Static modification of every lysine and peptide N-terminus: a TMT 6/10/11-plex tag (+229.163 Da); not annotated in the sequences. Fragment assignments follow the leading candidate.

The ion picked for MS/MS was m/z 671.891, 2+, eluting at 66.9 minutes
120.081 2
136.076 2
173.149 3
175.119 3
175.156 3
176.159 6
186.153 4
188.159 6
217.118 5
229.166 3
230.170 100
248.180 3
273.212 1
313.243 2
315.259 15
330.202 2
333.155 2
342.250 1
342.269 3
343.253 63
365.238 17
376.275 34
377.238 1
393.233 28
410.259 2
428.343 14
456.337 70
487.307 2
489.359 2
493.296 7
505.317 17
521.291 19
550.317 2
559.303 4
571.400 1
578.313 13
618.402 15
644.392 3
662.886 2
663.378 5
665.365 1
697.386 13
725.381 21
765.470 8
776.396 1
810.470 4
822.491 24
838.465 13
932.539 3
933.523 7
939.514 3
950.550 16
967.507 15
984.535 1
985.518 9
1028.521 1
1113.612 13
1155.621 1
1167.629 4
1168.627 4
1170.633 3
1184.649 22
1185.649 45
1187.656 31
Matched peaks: 120.081 is F immonium | 136.076 is Y immonium | 230.170 is whole tag | 333.155 is QGF internal | 365.238 is a1 | 376.275 is y1 | 393.233 is b1 | 487.307 is y2-H2O | 493.296 is a2 | 505.317 is y2 | 521.291 is b2 | 550.317 is a3 | 578.313 is b3 | 618.402 is y3 | 662.886 is parent-H2O^2 | 663.378 is parent-NH3^2 | 697.386 is a4 | 725.381 is b4 | 765.470 is y4 | 810.470 is a5 | 822.491 is y5 | 838.465 is b5 | 932.539 is y6-H2O | 933.523 is y6-NH3 | 939.514 is a6 | 950.550 is y6 | 967.507 is b6
Assignment: YQGFLEK
Estimated confidence: 99%
PTMs: only the fixed ones
Chemical formula: C58[13C]8H101N11[15N]2O16
Monoisotopic mass: 1341.7698 Da
Share of listed intensity explained: 53%
Measured neutral mass: 1341.767 Da
Order not shown by the fragments: none

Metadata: Taxonomy: Drosophila melanogaster. The study asks how the skeletal muscle proteome of Drosophila changes with age, as part of work on the ubiquitin-conjugating enzyme UBE2D/eff in proteostasis. Thoraces from young (1-week) and old (8-week) male w1118 flies (5 biological replicates each) were TMT-labelled, pooled and fractionated, so every run holds all samples. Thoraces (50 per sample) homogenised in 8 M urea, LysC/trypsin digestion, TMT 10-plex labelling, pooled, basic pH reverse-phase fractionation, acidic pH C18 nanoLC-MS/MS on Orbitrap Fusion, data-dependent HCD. The sample: run type: fraction series; strain: w1118; material: thorax (skeletal muscle), male; mixed conditions: age 1 week and 8 weeks; fraction: 1. Digestion was done with trypsin. The peptide ions were fragmented by HCD; the mass spectrometer was Orbitrap Fusion.